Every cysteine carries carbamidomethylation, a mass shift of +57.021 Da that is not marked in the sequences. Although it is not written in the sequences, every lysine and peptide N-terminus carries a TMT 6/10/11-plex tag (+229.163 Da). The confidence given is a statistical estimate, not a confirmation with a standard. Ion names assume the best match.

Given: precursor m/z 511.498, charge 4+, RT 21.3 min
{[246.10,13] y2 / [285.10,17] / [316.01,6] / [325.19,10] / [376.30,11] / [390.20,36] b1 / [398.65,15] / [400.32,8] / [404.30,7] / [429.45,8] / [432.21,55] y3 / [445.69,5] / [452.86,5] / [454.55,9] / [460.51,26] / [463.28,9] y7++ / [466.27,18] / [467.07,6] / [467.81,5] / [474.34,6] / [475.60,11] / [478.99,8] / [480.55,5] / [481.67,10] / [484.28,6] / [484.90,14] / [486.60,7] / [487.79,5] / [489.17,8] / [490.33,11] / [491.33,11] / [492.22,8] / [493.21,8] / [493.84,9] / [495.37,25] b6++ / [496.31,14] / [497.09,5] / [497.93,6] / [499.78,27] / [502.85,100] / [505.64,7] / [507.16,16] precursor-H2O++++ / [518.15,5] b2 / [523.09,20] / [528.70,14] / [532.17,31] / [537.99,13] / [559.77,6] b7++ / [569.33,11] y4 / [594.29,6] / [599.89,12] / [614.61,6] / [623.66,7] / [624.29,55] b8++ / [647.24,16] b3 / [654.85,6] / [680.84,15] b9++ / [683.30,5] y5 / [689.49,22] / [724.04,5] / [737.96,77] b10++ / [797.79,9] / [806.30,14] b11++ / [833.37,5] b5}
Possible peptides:
#1 CQEADREELNHWAR (confidence 99%)
Elemental formula: C82[13C]4H132N27[15N]O28S
Calculated monoisotopic mass: 2041.9591 Da
Share of listed intensity explained: 38%
Cleavages seen: 11 of 13
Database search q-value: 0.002
From protein: Protein CBFA2T3 (CBFA2T3, O75081)
Position in protein: 423-436
Residues whose order the peaks leave open: A4-D5, A13-R14

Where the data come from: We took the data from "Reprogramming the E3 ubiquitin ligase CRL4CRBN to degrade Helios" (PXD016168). Organism: Homo sapiens. Conditions of this sample: run type: fraction series; strain: Jurkat; material: cells; health: T-cell acute lymphoblastic leukemia cell line; time: 4 hours; tmt channels: vehicle (DMSO) x3, ALV1 1 µM, ALV2 1 µM; fraction: 6. The peptides result from digestion with trypsin. MS instrument: Orbitrap Fusion Lumos | fragmentation: CID. Fragments were measured at unit resolution, so match them within 0.5 m/z.